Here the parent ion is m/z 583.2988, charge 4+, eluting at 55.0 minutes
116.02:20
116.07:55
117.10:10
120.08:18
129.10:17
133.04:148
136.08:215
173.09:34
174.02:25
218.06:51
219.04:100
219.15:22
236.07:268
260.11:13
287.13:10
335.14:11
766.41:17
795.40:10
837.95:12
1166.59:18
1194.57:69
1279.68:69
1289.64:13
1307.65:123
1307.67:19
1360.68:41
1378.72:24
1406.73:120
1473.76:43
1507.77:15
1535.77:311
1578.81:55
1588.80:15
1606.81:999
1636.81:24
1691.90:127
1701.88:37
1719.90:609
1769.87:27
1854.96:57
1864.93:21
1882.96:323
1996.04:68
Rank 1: FVKQHLC(+57.02)GSHLVEALYLVC(+57.02)G
Estimated confidence: 0.99
Mods: carbamidomethylation on C7 and carbamidomethylation on C19
Calculated monoisotopic mass: 2329.1711 Da
Mass error: -2.2 ppm
Explained intensity: 86%
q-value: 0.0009
Protein: Insulin-2 (Ins2, P01326)
Taxon: Mus musculus
Neutral mass: 2329.166 Da
Order not shown by the fragments: F1-H10, C19-G20
What each peak is:
mz,ion
1606.81,b(14)
1719.90,b(15)
1882.96,b(16)
1535.77,b(13)
236.07,y(2)
136.08,immonium Y
133.04,immonium C(cam)
1691.90,a(15)
1406.73,b(12)
1194.57,b(10)
1279.68,a(11)
1996.04,b(17)
1854.96,a(16)
1578.81,a(14)
218.06,y(2)-H2O
1701.88,b(15)-H2O
219.15,a(2)
1864.93,b(16)-H2O
1307.67,b(11)
1166.59,a(10)
120.08,immonium F
1588.80,b(14)-H2O
260.11,internal VC(+57.02)
335.14,y(3)
795.40,y(7)

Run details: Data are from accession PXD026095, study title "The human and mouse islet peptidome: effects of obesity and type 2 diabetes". The study covers Homo sapiens and Mus musculus. The workflow contained no protease digestion step. Spectrometer: Q Exactive.